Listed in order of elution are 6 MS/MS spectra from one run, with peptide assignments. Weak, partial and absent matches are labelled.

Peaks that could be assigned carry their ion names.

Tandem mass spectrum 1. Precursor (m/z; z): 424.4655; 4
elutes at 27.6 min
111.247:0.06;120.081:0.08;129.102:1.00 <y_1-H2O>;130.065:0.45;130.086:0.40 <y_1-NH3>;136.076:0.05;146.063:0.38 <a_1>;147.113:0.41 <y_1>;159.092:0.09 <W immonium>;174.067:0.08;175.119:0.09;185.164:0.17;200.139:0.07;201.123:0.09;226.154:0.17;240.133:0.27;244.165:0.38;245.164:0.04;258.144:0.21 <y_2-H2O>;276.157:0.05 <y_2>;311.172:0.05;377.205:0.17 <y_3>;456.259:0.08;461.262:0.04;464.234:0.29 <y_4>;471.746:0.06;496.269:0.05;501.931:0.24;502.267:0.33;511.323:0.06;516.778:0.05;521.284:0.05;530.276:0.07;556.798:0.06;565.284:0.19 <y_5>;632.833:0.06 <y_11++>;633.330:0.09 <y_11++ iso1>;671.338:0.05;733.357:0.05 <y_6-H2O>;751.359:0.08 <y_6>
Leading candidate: (ac)-MEKAKGKEWTSTEK (confidence 99%)
PTMs: acetylation on the N-terminus

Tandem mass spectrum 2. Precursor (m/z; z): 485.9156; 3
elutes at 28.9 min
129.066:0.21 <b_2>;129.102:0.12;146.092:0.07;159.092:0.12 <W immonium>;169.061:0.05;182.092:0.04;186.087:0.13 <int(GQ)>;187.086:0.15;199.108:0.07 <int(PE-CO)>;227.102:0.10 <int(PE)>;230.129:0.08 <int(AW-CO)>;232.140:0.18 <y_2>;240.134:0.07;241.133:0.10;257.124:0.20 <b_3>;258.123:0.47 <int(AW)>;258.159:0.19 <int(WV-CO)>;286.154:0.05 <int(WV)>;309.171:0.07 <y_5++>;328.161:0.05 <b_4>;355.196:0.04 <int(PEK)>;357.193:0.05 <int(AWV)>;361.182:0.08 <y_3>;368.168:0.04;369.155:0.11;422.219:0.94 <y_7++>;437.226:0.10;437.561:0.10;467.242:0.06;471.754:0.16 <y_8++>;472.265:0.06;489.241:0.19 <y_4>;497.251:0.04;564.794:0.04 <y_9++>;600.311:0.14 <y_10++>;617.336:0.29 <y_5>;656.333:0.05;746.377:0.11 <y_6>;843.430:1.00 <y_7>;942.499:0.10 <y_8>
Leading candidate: AGQAWVPEKQEGR (confidence 99%)
PTMs: none

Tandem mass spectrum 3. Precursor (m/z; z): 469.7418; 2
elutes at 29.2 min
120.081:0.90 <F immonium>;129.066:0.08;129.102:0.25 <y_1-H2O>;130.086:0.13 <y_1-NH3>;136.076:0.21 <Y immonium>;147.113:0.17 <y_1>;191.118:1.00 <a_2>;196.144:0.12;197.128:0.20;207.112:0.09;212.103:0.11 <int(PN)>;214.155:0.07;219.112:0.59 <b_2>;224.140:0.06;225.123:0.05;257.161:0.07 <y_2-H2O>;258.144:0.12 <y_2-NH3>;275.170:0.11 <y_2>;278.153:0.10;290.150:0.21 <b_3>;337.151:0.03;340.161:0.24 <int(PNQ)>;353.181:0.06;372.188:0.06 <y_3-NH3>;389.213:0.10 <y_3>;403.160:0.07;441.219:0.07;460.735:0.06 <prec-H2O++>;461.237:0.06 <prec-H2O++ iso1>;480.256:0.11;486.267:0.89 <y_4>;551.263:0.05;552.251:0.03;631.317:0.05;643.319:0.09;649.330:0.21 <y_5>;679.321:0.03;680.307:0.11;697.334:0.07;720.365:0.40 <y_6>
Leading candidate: AFAYPNQK (confidence 99%)
PTMs: none

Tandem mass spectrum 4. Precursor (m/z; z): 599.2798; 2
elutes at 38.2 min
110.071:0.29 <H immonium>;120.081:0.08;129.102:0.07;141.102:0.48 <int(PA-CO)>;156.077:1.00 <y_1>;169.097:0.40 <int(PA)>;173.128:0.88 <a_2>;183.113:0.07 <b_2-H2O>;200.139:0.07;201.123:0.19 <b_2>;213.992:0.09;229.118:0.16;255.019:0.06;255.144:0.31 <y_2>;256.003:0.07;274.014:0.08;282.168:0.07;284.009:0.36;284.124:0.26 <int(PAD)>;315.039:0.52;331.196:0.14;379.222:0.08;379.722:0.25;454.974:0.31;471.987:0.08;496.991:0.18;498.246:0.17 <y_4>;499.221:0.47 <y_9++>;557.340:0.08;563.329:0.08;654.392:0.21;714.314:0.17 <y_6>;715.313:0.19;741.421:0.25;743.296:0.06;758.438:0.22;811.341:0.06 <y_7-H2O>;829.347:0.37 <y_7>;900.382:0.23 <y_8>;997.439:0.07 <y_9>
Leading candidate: SLPADTDGWVH (confidence 99%)
PTMs: none

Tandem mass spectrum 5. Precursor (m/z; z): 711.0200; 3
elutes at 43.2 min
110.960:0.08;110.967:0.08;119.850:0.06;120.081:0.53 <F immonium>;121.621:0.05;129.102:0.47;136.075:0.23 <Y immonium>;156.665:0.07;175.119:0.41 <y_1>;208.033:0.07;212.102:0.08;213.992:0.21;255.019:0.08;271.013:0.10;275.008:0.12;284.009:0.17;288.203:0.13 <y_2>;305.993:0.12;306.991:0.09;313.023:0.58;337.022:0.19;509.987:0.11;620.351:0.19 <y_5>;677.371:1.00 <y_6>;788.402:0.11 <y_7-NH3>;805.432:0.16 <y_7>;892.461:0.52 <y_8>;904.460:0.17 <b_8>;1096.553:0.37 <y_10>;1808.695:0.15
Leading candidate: KLQQGYN(deam)AMGFSQGGQFLR (confidence 35%); else KLQQ(deam)GYNAMGFSQGGQFLR (confidence 25%); else KLQ(deam)QGYNAMGFSQGGQFLR (confidence 25%); else KLQQGYNAMGFSQGGQFLR picked at isotope +1 (confidence 5%)

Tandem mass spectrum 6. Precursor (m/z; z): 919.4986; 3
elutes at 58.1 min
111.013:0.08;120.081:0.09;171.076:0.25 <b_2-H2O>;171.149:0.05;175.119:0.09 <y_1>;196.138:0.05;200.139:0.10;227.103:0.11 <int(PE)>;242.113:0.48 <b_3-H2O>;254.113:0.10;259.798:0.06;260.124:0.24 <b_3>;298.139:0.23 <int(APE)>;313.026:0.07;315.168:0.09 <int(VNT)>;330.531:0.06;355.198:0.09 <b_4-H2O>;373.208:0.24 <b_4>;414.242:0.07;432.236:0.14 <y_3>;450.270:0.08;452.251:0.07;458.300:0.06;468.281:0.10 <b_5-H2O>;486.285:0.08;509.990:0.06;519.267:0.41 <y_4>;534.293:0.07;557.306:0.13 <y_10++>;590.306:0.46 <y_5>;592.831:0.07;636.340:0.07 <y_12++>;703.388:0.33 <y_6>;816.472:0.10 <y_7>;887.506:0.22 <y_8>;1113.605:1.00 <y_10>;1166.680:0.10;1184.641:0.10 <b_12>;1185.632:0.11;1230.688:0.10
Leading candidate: STALLEGVNTVVVTTSAPEALLASWAR (confidence 99%)
PTMs: none

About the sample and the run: The origin of the sample is Homo sapiens. Fragmentation was done with HCD.